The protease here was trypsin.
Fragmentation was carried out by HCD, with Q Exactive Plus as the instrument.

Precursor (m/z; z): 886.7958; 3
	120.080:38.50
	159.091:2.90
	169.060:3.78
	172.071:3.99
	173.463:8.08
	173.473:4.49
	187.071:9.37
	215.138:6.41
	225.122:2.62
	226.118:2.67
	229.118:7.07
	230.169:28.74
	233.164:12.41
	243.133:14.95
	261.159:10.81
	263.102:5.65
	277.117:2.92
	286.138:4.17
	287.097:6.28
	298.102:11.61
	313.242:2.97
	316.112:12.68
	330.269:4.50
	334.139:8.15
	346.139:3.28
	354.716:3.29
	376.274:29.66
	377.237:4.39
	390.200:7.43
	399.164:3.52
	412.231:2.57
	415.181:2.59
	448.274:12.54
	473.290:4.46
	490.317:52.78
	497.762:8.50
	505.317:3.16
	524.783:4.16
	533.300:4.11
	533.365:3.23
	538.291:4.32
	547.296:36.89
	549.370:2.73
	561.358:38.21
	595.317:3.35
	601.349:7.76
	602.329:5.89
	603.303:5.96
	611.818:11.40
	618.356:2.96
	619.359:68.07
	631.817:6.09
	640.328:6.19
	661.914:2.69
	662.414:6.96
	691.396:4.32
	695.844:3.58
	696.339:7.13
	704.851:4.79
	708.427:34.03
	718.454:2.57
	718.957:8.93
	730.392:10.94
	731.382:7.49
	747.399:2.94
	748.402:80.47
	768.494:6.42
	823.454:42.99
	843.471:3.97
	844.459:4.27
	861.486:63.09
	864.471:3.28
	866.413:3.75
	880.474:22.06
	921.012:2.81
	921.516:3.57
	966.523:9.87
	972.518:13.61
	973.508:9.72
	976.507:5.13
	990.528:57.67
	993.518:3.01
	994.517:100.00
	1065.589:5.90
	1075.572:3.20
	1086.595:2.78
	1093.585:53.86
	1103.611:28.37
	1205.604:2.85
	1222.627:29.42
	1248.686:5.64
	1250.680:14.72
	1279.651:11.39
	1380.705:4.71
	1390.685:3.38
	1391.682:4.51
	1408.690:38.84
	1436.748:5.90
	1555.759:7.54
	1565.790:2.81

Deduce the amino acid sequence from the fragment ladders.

The uncharged mass of the precursor at m/z 886.7958 (3+) is 2657.366 Da.

y fragments, read from the C-terminus, starting with one water and one proton (19.018):
y1 376.274: +357.256 = K(+229.16)
y2 490.317: +114.043 = N
y3 619.359: +129.042 = E
y4 748.402: +129.043 = E
y5 861.486: +113.084 = L/I
y6 990.528: +129.042 = E
y7 1103.611: +113.083 = L/I
y8 1250.680: +147.069 = F
y? 1436.748: +186.068 = tentatively W, or A + D, or E + G, order unknown
y? 1565.790: +129.042 = E
Remaining mass between the last y ion and MH+: 1092.58 = a gap (residues unknown)

From the N-terminus, the b series, with one proton (1.007) as its origin:
b1 377.237: +376.230 = F with the terminal +229.16
b2 448.274: +71.037 = A
b3 561.358: +113.084 = L/I
b4 708.427: +147.069 = F
b5 823.454: +115.027 = D
b6 880.474: +57.020 = G
b7 994.517: +114.043 = N
b8 1093.585: +99.068 = V
b9 1222.627: +129.042 = E
b10 1279.651: +57.024 = G
b11 1408.690: +129.039 = E
b12 1555.759: +147.069 = F

The peptide assignment is (tmt)-FALFDGNVEGEFLELEENK(tmt), for which the calculated mass is 2657.363 Da. These steps cannot tell L from I.

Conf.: very high
Peak assignments: 120.080 [imm. F], 169.060 [internal-EG-H2O], 172.071 [internal-GN], 187.071 [internal-EG], 215.138 [internal-LE-CO], 225.122 [internal-LE-H2O], 229.118 [internal-VE], 230.169 [whole tag], 233.164 [internal-LF-CO], 243.133 [internal-LE], 261.159 [internal-LF], 263.102 [internal-FD], 277.117 [internal-EF], 286.138 [internal-VEG], 287.097 [internal-DGN], 298.102 [internal-EGE-H2O], 316.112 [internal-EGE], 334.139 [internal-GEF], 376.274 [y1], 377.237 [b1], 390.200 [internal-EFL], 415.181 [internal-VEGE], 448.274 [b2], 473.290 [y2-NH3], 490.317 [y2], 533.365 [a3], 561.358 [b3], 601.349 [y3-H2O], 602.329 [y3-NH3], 619.359 [y3], 708.427 [b4], 730.392 [y4-H2O], 731.382 [y4-NH3], 748.402 [y4], 823.454 [b5], 843.471 [y5-H2O], 844.459 [y5-NH3], 861.486 [y5], 880.474 [b6], 966.523 [a7], 972.518 [y6-H2O], 973.508 [y6-NH3], 976.507 [b7-H2O], 990.528 [y6], 994.517 [b7], 1065.589 [a8], 1075.572 [b8-H2O], 1086.595 [y7-NH3], 1093.585 [b8], 1103.611 [y7], 1205.604 [b9-NH3], 1222.627 [b9], 1250.680 [y8], 1279.651 [b10], 1390.685 [b11-H2O], 1391.682 [b11-H2O isotope], 1408.690 [b11], 1436.748 [y10], 1555.759 [b12], 1565.790 [y11]